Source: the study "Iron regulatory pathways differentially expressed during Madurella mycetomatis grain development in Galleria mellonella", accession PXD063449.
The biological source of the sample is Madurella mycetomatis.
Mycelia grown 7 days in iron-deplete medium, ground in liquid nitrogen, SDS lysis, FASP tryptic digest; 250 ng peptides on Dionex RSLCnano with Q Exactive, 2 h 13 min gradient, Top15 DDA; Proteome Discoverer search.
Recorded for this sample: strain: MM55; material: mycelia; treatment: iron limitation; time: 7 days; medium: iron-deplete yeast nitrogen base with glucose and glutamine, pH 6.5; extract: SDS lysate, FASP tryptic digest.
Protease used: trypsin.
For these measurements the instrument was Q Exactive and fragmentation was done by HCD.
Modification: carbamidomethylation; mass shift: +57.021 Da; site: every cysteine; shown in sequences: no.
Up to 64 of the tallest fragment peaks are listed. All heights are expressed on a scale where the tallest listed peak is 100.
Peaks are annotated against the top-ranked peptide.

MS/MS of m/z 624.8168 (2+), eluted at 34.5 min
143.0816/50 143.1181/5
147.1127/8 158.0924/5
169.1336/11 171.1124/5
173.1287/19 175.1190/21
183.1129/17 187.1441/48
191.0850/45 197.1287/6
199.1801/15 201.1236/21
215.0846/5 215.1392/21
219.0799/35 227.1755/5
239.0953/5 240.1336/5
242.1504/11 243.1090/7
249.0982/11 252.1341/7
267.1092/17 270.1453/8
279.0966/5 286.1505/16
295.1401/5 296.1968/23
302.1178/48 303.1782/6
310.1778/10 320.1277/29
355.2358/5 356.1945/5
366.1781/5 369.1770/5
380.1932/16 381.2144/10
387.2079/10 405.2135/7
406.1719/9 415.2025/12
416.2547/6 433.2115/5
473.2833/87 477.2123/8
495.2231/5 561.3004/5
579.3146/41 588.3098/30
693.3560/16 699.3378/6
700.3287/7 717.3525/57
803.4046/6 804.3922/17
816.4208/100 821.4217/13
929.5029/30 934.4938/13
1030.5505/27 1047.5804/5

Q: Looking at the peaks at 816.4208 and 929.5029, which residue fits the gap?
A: Here the gap is 113.0821, a match for leucine or isoleucine (L/I) with its residue mass of 113.0841.

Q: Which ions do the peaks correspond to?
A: y1 at 175.12, y2 at 303.18, y4 at 473.28, y5 at 588.31, y6 at 717.35, y7 at 816.42, y8 at 929.50, y9 at 1030.55, b2 at 219.08, b3 at 320.13, b4 at 433.21, y1-17 at 158.09, y2-17 at 286.15, y6-18 at 699.34, y6-17 at 700.33, b3-18 at 302.12, b4-18 at 415.20, a2 at 191.09, a4 at 405.21, int GI-28 at 143.12, int GI at 171.11, int TI-28 at 187.14, int TI-18 at 197.13, int TI at 215.14, int IQ at 242.15

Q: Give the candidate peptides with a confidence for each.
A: SMTIVEDGIQR
Assignment confidence: near certain
Alternative assignments: none

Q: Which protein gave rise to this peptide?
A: Demethylmenaquinone methyltransferase (MMYC01_209823, A0A175VRC5), residues 262 to 272.

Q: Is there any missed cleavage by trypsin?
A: Missed cleavages: none.